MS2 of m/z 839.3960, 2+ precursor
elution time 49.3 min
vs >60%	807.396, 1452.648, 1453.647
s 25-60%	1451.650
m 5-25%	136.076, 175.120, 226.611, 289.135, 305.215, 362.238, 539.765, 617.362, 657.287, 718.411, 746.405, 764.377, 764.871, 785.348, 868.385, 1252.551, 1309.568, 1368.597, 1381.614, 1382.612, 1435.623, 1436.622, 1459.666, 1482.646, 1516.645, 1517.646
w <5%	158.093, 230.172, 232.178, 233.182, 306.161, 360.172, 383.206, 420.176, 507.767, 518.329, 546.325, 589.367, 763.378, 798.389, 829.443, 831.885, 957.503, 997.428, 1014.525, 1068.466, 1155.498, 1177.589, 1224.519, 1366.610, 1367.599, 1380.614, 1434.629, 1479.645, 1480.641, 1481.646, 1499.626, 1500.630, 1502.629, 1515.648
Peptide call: [TMTpro]-GPSAEM[Oxidation]QGYMMR - 0.90
Modifications: a TMTpro tag on the N-terminus and oxidation on M6
Elemental formula: C63[13C]7H113N17[15N]2O22S3
Calculated monoisotopic mass: 1676.7645 Da
Error: +7.7 ppm
Organism: Mus musculus
Precursor neutral mass: 1676.777 Da
Order not shown by the fragments: P2-S3, G8-M10
Annotation:
807.40,precursor-CH4SO^2
175.12,y1
1252.55,y11-CH4SO
868.39,y7-CH4SO
362.24,b1
746.41,b5
617.36,b4
785.35,y6
718.41,a5
657.29,y5
289.14,y2-NH3
136.08,imm. Y
305.22,tag ion
1068.47,y9-CH4SO
546.33,b3
1014.53,b8-CH4SO
957.50,b7-CH4SO
589.37,a4
420.18,y3-NH3
997.43,y8-CH4SO
158.09,y1-NH3
1177.59,b9-CH4SO
1155.50,y10-CH4SO
829.44,b6-CH4SO
306.16,y2
518.33,a3

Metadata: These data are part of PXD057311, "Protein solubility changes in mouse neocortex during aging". The analysed material came from Mus musculus. The study examines how protein solubility changes in mouse neocortex during aging, profiling the insoluble proteome (insolubilome) as a readout of proteostasis. Neocortex tissue fractions from mice of different ages were labelled with 18-plex TMT, pooled and fractionated, so every run contains all conditions. Conditions of this sample: run type: fraction series; material: neocortex; fraction: basic pH fraction 64. The sample was digested using trypsin. Instrument used: Orbitrap Exploris 480. Fragmentation used: HCD.